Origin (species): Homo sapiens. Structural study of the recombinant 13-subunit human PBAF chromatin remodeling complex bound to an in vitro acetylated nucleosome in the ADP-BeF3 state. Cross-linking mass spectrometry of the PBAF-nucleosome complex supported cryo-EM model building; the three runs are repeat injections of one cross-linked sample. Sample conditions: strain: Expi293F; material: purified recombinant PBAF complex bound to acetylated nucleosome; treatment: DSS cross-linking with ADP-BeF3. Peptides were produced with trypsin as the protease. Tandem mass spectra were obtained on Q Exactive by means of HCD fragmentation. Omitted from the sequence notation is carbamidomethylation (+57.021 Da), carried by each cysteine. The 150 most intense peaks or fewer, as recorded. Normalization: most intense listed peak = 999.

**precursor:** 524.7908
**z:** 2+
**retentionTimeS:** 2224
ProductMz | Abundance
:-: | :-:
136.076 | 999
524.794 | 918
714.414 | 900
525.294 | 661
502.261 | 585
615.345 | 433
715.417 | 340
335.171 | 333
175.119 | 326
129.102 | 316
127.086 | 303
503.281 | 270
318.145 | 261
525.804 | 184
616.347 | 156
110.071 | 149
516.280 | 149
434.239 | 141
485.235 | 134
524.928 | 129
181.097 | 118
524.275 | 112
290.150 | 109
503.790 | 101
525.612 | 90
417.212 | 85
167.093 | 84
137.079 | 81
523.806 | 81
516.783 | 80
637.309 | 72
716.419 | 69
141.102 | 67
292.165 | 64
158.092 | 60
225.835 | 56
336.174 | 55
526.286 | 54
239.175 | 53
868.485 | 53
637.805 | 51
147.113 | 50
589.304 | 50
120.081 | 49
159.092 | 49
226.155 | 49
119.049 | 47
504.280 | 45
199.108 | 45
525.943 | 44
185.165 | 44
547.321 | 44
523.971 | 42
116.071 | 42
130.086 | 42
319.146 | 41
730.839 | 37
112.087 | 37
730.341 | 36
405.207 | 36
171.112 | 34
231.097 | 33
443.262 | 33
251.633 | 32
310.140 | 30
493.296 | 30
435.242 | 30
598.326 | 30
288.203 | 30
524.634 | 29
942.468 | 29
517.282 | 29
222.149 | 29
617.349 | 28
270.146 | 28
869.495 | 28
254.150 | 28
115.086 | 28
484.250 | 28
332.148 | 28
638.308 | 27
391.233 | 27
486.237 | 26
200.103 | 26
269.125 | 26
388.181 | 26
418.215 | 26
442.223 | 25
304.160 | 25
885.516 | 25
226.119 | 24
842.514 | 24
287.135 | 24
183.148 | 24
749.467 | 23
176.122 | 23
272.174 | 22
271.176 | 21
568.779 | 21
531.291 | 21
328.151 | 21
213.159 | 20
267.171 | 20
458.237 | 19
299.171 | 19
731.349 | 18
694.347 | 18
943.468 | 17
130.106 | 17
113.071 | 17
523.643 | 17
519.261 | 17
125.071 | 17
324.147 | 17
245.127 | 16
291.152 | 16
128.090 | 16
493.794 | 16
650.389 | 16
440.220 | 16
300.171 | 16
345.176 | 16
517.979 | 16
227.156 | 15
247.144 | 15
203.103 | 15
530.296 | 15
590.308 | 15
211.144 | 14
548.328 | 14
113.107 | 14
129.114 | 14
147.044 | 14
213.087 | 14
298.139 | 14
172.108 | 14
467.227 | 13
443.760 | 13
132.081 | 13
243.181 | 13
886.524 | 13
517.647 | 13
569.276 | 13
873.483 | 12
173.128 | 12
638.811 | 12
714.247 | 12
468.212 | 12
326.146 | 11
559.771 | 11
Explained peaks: 175.12 (y1), 304.16 (y2), 405.21 (y3), 502.26 (y4), 251.63 (y4^2), 615.35 (y5), 714.41 (y6), 885.52 (y7), 443.26 (y7^2), 335.17 (b2), 434.24 (b3), 547.32 (b4), 158.09 (y1-NH3), 287.14 (y2-NH3), 388.18 (y3-NH3), 484.25 (y4-H2O), 485.24 (y4-NH3), 598.33 (y5-NH3), 299.17 (y5-H2O^2), 868.49 (y7-NH3), 318.15 (b2-NH3), 417.21 (b3-NH3), 530.30 (b4-NH3), 516.28 (precursor-NH3^2), 524.79 (precursor^2), 171.11 (internal PT-CO), 181.10 (internal PT-H2O), 183.15 (internal LP-CO), 185.17 (internal VL-CO), 199.11 (internal PT), 203.10 (internal TE-CO), 211.14 (internal LP), 213.09 (internal TE-H2O), 213.16 (internal VL), 231.10 (internal TE), 243.18 (internal K[+43.0058]V-CO), 271.18 (internal K[+43.0058]V), 310.14 (internal PTE-H2O), 328.15 (internal PTE), 112.09 (imm(R-NH3)), 129.11 (imm(R)), 136.08 (imm(Y)), 137.08 (imm(Y) iso1), 176.12 (y1 iso1), 319.15 (b2-NH3 iso1), 336.17 (b2 iso1), 418.22 (b3-NH3 iso1), 435.24 (b3 iso1), 443.76 (y7^2 iso1), 486.24 (y4-NH3 iso1), 516.78 (precursor-NH3^2 iso1), 517.28 (precursor-NH3^2 iso2), 525.29 (precursor^2 iso1), 548.33 (b4 iso1), 616.35 (y5 iso1), 617.35 (y5 iso2), 715.42 (y6 iso1), 716.42 (y6 iso2), 869.50 (y7-NH3 iso1), 886.52 (y7 iso1)
Interpretation: YK[+43.0058]VLPTER (75%); alternatively [+43.0058]-YKVLPTER (15%)
Species: Homo sapiens